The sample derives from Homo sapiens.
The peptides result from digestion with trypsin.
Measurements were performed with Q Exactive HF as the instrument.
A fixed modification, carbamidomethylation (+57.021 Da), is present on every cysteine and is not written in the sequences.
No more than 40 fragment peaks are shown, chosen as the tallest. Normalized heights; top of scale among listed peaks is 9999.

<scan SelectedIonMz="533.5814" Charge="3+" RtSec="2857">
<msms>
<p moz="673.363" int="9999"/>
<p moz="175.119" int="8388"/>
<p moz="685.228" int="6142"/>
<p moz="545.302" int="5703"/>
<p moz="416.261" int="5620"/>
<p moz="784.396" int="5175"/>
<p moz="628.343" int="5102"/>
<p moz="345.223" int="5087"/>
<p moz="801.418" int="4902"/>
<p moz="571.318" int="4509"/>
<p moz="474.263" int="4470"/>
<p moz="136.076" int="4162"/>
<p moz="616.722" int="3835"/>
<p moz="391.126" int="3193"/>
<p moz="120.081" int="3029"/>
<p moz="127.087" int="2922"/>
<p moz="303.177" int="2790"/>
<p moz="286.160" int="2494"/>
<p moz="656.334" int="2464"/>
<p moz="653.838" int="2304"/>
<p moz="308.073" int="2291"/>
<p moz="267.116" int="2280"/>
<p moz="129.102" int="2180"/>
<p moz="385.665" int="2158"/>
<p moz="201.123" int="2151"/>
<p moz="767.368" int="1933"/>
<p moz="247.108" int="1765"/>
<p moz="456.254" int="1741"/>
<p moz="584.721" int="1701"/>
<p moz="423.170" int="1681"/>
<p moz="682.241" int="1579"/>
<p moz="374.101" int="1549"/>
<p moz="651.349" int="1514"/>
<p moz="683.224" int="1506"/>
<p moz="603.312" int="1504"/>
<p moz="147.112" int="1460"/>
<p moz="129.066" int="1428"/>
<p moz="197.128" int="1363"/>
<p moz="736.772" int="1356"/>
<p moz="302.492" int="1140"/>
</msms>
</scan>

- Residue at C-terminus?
  R, arginine.

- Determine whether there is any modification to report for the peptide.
  Yes (oxidation on M4).

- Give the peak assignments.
  175.119 y1 +R; 303.177 y2 +Q; 416.261 y3 +L; 545.302 y4 +E; 673.363 y5 +Q; 801.418 y6 +Q; 423.170 b3 +MYQ; 685.228 b5 +M(ox)D; 656.334 y5-NH3; 784.396 y6-NH3; 267.116 a2; 391.126 int(QM(ox)D); 136.076 imm Y

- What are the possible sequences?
  MYQM(ox)DIQQELQR - 85% or M(ox)YQMDIQQELQR - 15%

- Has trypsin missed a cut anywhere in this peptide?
  No missed sites.

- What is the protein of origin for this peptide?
  Apolipoprotein B-100 (APOB, P04114), residues 2523 to 2534.

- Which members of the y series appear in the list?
  y1, y2, y3, y4, y5 and y6.

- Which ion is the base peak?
  The signal at m/z 673.363 corresponds to y5, namely the last 5 residues (QELQR), charge 1+.